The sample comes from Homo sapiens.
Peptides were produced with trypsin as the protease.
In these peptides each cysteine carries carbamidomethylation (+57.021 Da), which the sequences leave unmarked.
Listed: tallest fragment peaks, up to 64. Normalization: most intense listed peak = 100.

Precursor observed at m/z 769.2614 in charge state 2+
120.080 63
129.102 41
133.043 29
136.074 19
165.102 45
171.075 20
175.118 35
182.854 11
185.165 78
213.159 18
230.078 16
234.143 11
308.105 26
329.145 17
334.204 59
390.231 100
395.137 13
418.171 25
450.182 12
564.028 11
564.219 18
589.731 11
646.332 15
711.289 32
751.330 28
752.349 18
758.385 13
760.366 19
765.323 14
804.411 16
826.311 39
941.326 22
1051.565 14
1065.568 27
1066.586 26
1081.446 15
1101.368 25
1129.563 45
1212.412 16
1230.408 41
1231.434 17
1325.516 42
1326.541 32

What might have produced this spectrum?
FCECDN(+0.98)FNCDR, very high

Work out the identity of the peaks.
175.118 [y(1)+]; 450.182 [y(3)+]; 564.219 [y(4)+]; 711.289 [y(5)+]; 826.311 [y(6)+]; 941.326 [y(7)+]; 1101.368 [y(8)+]; 1230.408 [y(9)+]; 308.105 [b(2)+]; 1212.412 [y(9)-H2O+]; 120.080 [imm(F)]; 133.043 [imm(C(cam))]

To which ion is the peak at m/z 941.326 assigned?
That's y(7)+ at m/z 941.326, in other words the last 7 residues (DNFNCDR), charge 1+.